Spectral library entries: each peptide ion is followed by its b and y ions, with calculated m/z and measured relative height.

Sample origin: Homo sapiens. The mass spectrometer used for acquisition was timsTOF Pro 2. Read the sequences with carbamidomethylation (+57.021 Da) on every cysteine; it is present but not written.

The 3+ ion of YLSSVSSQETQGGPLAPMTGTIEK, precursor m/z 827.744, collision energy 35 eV
276.155 3 <y2> | 277.155 5 <b2> | 364.187 7 <b3> | 389.239 2 <y3> | 438.728 24 <y8 2+> |
451.219 2 <b4> | 474.247 4 <y9 2+> | 490.287 2 <y4> | 547.309 6 <y5> | 550.287 11 <b5> |
579.315 21 <y11 2+> | 607.826 13 <y12 2+> | 636.337 8 <y13 2+> | 637.319 7 <b6> | 648.356 10 <y6> |
700.366 5 <y14 2+> | 724.351 7 <b7> | 750.890 3 <y15 2+> | 779.397 3 <y7> | 815.411 3 <y16 2+> |
852.410 5 <b8> | 876.450 100 <y8> | 879.441 6 <y17 2+> | 922.957 3 <y18 2+> | 947.487 16 <y9> |
966.473 6 <y19 2+> | 981.452 6 <b9> | 1016.007 1 <y20 2+> | 1059.523 2 <y21 2+> | 1060.571 2 <y10> |
1082.500 2 <b10> | 1103.039 3 <y22 2+> | 1157.624 6 <y11> | 1210.559 2 <b11> | 1214.645 1 <y12> |
1267.580 1 <b12> | 1271.666 5 <y13> | 1324.602 9 <b13> | 1399.725 1 <y14> | 1421.654 1 <b14> |
1500.773 1 <y15> | 1534.738 2 <b15> | 1605.776 2 <b16>

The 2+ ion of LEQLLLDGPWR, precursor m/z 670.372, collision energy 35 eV
371.193 78 <b3> | 458.251 75 <y3> | 597.361 39 <b5> | 630.299 56 <y5> | 710.445 94 <b6> |
743.383 47 <y6> | 856.468 100 <y7> | 969.552 58 <y8>

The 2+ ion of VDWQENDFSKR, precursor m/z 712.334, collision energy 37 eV
303.214 11 <y2> | 390.246 26 <y3> | 401.182 36 <b3> | 529.241 38 <b4> | 537.314 60 <y4> |
652.341 49 <y5> | 658.283 14 <b5> | 766.384 85 <y6> | 772.326 7 <b6> | 887.353 16 <b7> |
895.427 100 <y7> | 1023.485 47 <y8> | 1209.565 19 <y9> | 1249.548 17 <b10> | 1324.592 13 <y10>

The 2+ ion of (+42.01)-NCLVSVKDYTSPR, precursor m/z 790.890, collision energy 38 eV
430.175 68 <b3> | 460.251 38 <y4> | 529.244 24 <b4> | 616.276 31 <b5> | 715.344 5 <b6> |
965.505 60 <y8> | 1052.537 100 <y9> | 1121.530 7 <b9> | 1151.605 17 <y10> | 1222.577 4 <b10>

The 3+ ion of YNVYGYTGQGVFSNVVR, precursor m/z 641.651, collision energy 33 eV
278.114 24 <b2> | 373.256 50 <y3> | 377.182 37 <b3> | 487.299 53 <y4> | 574.331 62 <y5> |
597.267 23 <b5> | 692.354 27 <y13 2+> | 721.399 100 <y6> | 760.330 27 <b6> | 820.468 37 <y7> |
861.378 25 <b7> | 877.489 30 <y8> | 918.399 30 <b8> | 1005.548 18 <y9> | 1046.458 31 <b9> |
1062.569 5 <y10> | 1103.479 19 <b10>

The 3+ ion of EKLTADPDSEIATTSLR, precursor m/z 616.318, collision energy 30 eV
375.235 20 <y3> | 476.283 29 <y4> | 543.314 23 <b5> | 543.751 31 <b10 2+> | 577.330 56 <y5> |
595.307 31 <y11 2+> | 648.367 100 <y6> | 652.820 14 <y12 2+> | 658.341 25 <b6> | 761.452 28 <y7> |
870.420 15 <b8> | 890.494 26 <y8> | 957.452 15 <b9> | 977.526 30 <y9> | 1086.495 21 <b10>

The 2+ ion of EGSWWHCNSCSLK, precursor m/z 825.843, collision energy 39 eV
594.292 100 <y5> | 646.262 90 <b5> | 868.365 56 <y7> | 943.352 48 <b7> | 1005.424 22 <y8> |
1057.395 59 <b8> | 1191.503 51 <y9>

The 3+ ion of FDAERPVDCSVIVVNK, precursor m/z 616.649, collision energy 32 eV
261.156 62 <y2> | 334.140 38 <b3> | 360.224 100 <y3> | 459.293 71 <y4> | 459.758 90 <y8 2+> |
572.377 50 <y5> | 619.283 39 <b5> | 638.785 50 <b11 2+> | 671.445 66 <y6> | 693.382 53 <y12 2+> |
757.903 53 <y13 2+> | 758.477 38 <y7> | 793.422 79 <y14 2+> | 850.935 50 <y15 2+> | 851.417 64 <b15 2+> |
918.508 40 <y8> | 930.432 60 <b8> | 1033.535 46 <y9> | 1177.494 33 <b10>

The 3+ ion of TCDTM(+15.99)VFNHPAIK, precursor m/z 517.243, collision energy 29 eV
260.197 48 <y2> | 377.113 49 <b3> | 428.287 100 <y4> | 565.346 36 <y5> | 587.308 55 <y10 2+> |
625.196 78 <b5> | 644.821 61 <y11 2+> | 679.389 49 <y6> | 724.264 59 <b6> | 724.837 49 <y12 2+> |
826.457 68 <y7> | 871.332 4 <b7> | 925.525 5 <y8> | 1173.609 76 <y10>

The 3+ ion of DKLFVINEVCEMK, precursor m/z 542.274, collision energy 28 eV
278.153 31 <y2> | 333.651 46 <y5 2+> | 407.196 38 <y3> | 504.282 39 <b4> | 511.736 27 <y8 2+> |
567.227 71 <y4> | 603.350 100 <b5> | 634.804 43 <y10 2+> | 666.295 28 <y5> | 716.434 39 <b6> |
795.338 25 <y6> | 830.477 25 <b7> | 909.380 38 <y7> | 959.520 23 <b8> | 1022.465 17 <y8>

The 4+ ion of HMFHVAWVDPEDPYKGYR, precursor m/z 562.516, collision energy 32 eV
269.107 19 <b2> | 277.121 23 <b4 2+> | 326.655 26 <b5 2+> | 338.182 7 <y2> | 362.173 18 <b6 2+> |
392.211 31 <y6 2+> | 395.204 23 <y3> | 416.175 40 <b3> | 449.725 13 <y7 2+> | 455.213 15 <b7 2+> |
504.747 33 <b8 2+> | 514.246 18 <y8 2+> | 523.299 23 <y4> | 553.234 64 <b4> | 562.261 26 <b9 2+> |
562.772 58 <y9 2+> | 620.286 47 <y10 2+> | 652.302 36 <b5> | 669.820 13 <y11 2+> | 675.308 15 <b11 2+> |
686.362 15 <y5> | 723.340 48 <b6> | 732.822 14 <b12 2+> | 762.859 19 <y12 2+> | 781.348 14 <b13 2+> |
783.415 100 <y6> | 798.378 8 <y13 2+> | 862.880 16 <b14 2+> | 898.442 28 <y7> | 909.419 13 <b7> |
916.442 13 <y15 2+> | 1008.487 7 <b8> | 1027.484 14 <y8> | 1123.514 8 <b9> | 1124.537 21 <y9> |
1239.564 10 <y10> | 1338.632 12 <y11>